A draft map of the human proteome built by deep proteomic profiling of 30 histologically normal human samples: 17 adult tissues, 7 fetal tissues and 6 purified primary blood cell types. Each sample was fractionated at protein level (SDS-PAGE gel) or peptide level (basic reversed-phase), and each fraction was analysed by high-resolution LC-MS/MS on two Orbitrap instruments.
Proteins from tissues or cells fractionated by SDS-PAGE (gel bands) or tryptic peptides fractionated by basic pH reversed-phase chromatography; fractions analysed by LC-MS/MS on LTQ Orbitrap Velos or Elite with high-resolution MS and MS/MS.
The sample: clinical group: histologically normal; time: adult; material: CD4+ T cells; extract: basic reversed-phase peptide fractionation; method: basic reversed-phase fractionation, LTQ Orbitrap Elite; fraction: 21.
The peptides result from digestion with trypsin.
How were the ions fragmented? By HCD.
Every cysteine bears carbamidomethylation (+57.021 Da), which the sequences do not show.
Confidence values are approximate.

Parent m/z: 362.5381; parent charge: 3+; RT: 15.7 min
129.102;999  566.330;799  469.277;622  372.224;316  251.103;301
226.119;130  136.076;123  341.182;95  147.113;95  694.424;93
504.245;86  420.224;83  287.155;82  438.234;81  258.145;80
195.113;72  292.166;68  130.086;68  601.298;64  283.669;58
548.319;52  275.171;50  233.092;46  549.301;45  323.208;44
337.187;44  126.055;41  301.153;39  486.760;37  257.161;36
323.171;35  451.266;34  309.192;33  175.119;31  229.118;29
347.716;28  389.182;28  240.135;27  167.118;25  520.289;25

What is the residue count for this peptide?
A total of 9 residues.

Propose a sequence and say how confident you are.
1. LN[Deamidated]YKPPPQK, almost certain, 99%

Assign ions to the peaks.
y1-H2O+ 129.10
y1-NH3+ 130.09
immonium Y 136.08
y1+ 147.11
internal-PP-CO 167.12
internal-PP 195.11
internal-PQ 226.12
b2+ 229.12
y2-H2O+ 257.16
y2-NH3+ 258.15
y2+ 275.17
y5++ 283.67
internal-YK 292.17
internal-PPQ 323.17
internal-KPP 323.21
y6++ 347.72
y3+ 372.22
internal-PPPQ 420.22
y4-H2O+ 451.27
y4+ 469.28
y8++ 486.76
internal-N[Deamidated]YKP 504.25
y5-NH3+ 549.30
y5+ 566.33
y6+ 694.42

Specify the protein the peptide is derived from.
Rho GDP-dissociation inhibitor 2 (ARHGDIB, P52566), residues 22 to 30.

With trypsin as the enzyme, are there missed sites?
None were missed.

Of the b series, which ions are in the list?
b2.